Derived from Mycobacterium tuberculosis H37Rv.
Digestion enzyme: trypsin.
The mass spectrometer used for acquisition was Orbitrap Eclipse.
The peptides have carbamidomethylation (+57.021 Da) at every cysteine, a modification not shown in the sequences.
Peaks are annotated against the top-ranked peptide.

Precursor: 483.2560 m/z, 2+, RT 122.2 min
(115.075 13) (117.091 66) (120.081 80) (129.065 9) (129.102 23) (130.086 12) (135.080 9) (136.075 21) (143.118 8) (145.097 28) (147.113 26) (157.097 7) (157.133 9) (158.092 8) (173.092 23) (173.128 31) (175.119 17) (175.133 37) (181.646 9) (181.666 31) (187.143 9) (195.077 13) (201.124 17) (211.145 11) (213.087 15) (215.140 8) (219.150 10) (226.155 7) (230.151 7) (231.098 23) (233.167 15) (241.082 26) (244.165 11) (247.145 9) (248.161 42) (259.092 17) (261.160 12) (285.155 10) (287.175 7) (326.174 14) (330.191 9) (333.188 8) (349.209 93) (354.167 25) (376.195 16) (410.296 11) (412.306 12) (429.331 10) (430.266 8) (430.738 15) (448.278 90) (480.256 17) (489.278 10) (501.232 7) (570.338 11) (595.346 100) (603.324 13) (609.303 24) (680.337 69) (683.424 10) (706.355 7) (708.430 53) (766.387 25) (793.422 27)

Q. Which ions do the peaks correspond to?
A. 175.119: y1 +R, 333.188: y3 +TG, 480.256: y4 +F, 609.303: y5 +E, 680.337: y6 +A, 793.422: y7 +I, 173.092: b2 +TA, 158.092: y1-NH3, 145.097: a2, 120.081: imm(F)

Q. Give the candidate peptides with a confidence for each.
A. TAIAEFTGR, probability 99%
Likely also present: EELFVTTK, charge 2, m/z 483.76; its peaks: 147.113: y1, 248.161: y2, 259.092: b2, 349.209: y3, 448.278: y4, 595.346: y5, 708.430: y6